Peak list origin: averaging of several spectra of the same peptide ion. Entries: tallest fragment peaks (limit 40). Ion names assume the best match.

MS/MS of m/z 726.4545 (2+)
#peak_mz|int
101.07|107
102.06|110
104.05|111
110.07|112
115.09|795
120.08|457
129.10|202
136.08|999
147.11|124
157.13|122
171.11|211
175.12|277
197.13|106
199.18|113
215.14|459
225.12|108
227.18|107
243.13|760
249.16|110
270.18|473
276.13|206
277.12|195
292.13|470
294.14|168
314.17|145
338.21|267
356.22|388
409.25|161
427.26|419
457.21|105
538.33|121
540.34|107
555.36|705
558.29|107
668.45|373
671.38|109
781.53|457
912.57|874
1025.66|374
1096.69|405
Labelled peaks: 175.12: y1; 555.36: y5; 668.45: y6; 781.53: y7; 912.57: y8; 1025.66: y9; 1096.69: y10; 243.13: b2; 356.22: b3; 427.26: b4; 540.34: b5; 671.38: b6; 538.33: y5-NH3; 225.12: b2-H2O; 338.21: b3-H2O; 409.25: b4-H2O; 102.06: a1; 215.14: a2; 171.11: int GL; 199.18: int LI-CO; 227.18: int LI; 104.05: imm M
What it could be:
1. ELIAIMLIPGLIR - 99%
Calculated mass: 1450.8945 Da
Matched intensity: 58%
Backbone bonds with an ion: 8 of 12
Protein: Lysine exporter LysO (lysO, P75826)
Order not shown by the fragments: E1-L2, P9-I12

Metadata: The biological material was derived from Escherichia coli. Peptides were fragmented with HCD.